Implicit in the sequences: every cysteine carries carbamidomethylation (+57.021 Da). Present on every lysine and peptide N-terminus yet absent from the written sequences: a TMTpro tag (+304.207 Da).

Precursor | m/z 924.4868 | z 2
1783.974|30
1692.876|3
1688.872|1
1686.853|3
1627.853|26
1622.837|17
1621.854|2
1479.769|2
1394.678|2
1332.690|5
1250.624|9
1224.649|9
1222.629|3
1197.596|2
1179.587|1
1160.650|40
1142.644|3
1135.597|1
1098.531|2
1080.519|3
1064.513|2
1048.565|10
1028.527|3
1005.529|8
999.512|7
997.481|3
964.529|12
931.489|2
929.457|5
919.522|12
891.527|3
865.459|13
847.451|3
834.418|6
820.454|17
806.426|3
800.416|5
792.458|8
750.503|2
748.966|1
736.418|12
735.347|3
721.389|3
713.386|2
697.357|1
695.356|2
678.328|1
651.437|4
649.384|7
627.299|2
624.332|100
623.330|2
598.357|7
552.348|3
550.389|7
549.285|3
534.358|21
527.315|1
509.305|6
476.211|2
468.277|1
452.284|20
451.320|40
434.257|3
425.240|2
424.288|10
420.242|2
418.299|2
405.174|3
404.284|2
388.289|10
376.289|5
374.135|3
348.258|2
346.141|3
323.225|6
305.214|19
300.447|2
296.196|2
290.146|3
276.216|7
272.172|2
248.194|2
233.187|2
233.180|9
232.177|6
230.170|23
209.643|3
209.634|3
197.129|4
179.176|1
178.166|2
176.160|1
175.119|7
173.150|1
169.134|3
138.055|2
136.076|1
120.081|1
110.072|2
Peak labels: 120.08 -> immonium F, 296.20 -> int. PVV, 305.21 -> intact tag, 424.29 -> a1, 425.24 -> int. PVVQ[+0.9840], 451.32 -> y1, 452.28 -> b1, 509.31 -> b2, 534.36 -> y2-CH4SO, 598.36 -> y2, 624.33 -> b3, 627.30 -> int. PVVQ[+0.9840]SD, 649.38 -> y3-CH4SO, 713.39 -> y3, 721.39 -> b4, 736.42 -> y4-CH4SO, 792.46 -> a5, 800.42 -> y4, 820.45 -> b5, 865.46 -> y5-CH4SO, 891.53 -> a6, 919.52 -> b6, 929.46 -> y5, 964.53 -> y6-CH4SO, 1028.53 -> y6, 1048.57 -> b7, 1135.60 -> b8, 1160.65 -> y8-CH4SO, 1222.63 -> a9, 1224.65 -> y8, 1250.62 -> b9
Possible peptides:
* FGDPVVQ[+0.9840]SDM[+15.9949]K, probability 99%
Intensity explained: 57%
Cleavages seen: 10 of 10
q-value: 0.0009
Protein match: Heat shock 70 kDa protein 1A (HSPA1A, P0DMV8)
Protein's organism: Homo sapiens
Neutral mass: 1846.959 Da
Stretches of unproven order: none

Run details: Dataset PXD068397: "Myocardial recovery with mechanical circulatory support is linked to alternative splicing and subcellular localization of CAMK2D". Sample from Homo sapiens. The protease used was trypsin. The instrument used was Q Exactive HF-X. Note that fragments of known charge are reported as if singly charged.